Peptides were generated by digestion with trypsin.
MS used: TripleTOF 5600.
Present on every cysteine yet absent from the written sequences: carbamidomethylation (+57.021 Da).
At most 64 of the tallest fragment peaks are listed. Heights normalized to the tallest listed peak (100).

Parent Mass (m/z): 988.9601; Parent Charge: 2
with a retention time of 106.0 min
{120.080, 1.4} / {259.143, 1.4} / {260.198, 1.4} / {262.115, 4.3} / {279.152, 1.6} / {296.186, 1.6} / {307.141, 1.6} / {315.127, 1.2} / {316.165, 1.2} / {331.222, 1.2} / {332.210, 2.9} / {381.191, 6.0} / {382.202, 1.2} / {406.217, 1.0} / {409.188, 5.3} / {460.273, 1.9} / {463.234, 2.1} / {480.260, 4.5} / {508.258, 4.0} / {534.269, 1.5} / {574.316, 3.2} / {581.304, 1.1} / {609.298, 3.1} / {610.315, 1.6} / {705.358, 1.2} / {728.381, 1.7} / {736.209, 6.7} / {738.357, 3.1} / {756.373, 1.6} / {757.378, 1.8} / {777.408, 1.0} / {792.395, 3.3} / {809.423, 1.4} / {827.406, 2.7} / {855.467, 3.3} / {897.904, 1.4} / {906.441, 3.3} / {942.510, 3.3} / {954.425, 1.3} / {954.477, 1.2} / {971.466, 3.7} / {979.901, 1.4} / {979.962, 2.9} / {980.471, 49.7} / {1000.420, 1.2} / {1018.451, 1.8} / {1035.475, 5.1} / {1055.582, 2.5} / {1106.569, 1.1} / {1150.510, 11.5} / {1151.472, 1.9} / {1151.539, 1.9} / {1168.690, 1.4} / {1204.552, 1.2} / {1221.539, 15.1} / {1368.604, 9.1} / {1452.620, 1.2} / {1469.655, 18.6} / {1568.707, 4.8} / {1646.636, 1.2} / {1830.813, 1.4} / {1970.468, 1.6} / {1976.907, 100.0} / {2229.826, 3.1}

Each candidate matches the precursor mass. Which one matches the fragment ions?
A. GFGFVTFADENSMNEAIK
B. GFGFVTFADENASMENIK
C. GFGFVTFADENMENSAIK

(A)
Looking at matched b and y ions, we get 19 for A, 16 for B and 16 for C.

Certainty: 0.99
Fragment ions: 120.08 -> F immonium | 260.20 -> y2 | 262.12 -> b3 | 315.13 -> int NEA | 381.19 -> a4 | 409.19 -> b4 | 460.27 -> y4 | 480.26 -> a5 | 508.26 -> b5 | 574.32 -> y5 | 581.30 -> a6 | 609.30 -> b6 | 705.36 -> y6 | 738.36 -> b7-H2O | 756.37 -> b7 | 792.40 -> y7 | 827.41 -> b8 | 906.44 -> y8 | 979.96 -> prec-H2O++ | 1018.45 -> y9-NH3 | 1035.48 -> y9 | 1150.51 -> y10 | 1221.54 -> y11 | 1368.60 -> y12 | 1452.62 -> y13-NH3 | 1469.66 -> y13 | 1568.71 -> y14 | 1830.81 -> b17 | 1976.91 -> prec